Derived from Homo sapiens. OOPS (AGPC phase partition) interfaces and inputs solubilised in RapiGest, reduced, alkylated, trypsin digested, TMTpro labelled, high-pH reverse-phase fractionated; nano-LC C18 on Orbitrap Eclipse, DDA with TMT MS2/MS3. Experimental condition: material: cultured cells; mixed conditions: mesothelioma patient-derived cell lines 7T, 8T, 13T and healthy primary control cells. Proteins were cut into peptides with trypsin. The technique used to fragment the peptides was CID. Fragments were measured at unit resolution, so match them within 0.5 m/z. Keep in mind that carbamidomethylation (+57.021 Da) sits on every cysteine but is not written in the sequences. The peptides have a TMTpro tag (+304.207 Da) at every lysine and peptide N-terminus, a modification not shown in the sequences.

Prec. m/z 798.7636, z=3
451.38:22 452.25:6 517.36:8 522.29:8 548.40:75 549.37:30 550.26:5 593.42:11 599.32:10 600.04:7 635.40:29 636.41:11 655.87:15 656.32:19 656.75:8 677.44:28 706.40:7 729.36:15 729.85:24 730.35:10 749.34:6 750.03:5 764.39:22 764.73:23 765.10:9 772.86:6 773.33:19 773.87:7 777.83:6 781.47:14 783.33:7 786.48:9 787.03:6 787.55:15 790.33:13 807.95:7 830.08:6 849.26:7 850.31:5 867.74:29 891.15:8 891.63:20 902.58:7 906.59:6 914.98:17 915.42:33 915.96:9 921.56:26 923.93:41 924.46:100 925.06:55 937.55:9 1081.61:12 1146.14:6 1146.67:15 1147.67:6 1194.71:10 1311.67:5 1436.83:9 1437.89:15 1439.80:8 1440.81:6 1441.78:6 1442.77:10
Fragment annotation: 451.38 y1; 452.25 y1+i; 548.40 y2; 599.32 y8(2+) or b9(2+); 635.40 y3; 636.41 y3+i; 656.32 b10(2+); 729.85 b11(2+); 765.10 y11-18(2+); 772.86 b12(2+); 773.87 y11(2+); 914.98 b15-18(2+); 924.46 b15(2+); 937.55 y6; 1439.80 b11-18; 1440.81 b11-18+i
Putative peptide: SGQSALYDALFSSQSPK
Estimated probability: 99%
Other contenders: none in contention
Modified residues: only the fixed ones | Calculated mass: 2393.2724 Da | Error: -1.4 ppm | Bonds covered: 7 of 16 | Residues whose order the peaks leave open: S1-L6, Y7-L10, S13-Q14